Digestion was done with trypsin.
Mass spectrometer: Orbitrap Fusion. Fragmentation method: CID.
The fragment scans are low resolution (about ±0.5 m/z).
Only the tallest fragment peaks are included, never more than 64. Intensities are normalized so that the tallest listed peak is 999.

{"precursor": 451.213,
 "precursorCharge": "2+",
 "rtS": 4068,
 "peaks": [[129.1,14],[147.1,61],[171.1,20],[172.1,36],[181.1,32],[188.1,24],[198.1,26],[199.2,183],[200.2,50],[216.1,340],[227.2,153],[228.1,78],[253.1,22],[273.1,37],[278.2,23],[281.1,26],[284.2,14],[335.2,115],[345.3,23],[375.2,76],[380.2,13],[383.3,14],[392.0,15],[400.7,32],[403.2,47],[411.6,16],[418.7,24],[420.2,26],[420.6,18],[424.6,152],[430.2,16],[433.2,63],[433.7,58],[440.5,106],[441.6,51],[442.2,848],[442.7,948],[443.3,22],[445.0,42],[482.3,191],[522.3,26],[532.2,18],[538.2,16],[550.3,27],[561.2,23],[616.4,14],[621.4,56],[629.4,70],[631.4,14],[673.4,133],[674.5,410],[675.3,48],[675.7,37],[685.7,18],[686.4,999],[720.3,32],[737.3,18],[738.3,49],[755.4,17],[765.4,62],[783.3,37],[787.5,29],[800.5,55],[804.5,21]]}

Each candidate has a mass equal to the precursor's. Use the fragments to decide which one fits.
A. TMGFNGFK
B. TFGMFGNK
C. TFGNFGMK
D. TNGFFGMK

D, TNGFFGMK. Matches (b and y ions) = 5 for A, 4 for B, 8 for C and 12 for D.

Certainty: very high
Matched peaks: y6 = 686.4, prec-H2O 2+ = 442.2, b2 = 216.1, y4 = 482.3, b2-NH3 = 199.2, y3 = 335.2, y5 = 629.4, y1 = 147.1, y7 = 800.5, b7-NH3 = 738.3, b4-NH3 = 403.2, b3 = 273.1, y7 2+ = 400.7, b5-NH3 = 550.3, b4 = 420.2, b2-H2O = 198.1, a2 = 188.1, y2 = 278.2